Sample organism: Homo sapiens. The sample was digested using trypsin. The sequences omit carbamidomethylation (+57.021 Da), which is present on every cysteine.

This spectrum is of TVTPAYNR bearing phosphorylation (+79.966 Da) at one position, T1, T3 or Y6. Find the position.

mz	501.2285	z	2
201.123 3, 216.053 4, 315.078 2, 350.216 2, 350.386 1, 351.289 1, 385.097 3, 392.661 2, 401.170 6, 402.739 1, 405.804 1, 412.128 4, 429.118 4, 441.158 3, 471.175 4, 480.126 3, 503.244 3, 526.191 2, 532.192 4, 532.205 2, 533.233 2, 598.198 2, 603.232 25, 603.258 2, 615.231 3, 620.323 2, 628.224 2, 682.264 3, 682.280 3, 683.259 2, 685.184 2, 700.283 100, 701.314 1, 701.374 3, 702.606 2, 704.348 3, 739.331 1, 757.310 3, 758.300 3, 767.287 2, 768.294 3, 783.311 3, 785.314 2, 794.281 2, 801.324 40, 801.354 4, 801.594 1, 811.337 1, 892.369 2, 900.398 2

It sits on Y6: TVTPAY(+79.97)NR. Ion evidence (y3 at 532.192, y4 at 603.232 and y5 at 700.283) fits Y6, not T3. The modification must be on Y6, not on T1, to fit y4 at 603.232, y5 at 700.283 and y6 at 801.324.

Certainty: 99%
Marked peaks:
201.123: b2
392.661: y6-NH3++
401.170: y6++
412.128: int. PAY(+79.97)
429.118: int. AY(+79.97)N
532.192: y3
603.232: y4
683.259: y5-NH3
700.283: y5
783.311: y6-H2O
801.324: y6
900.398: y7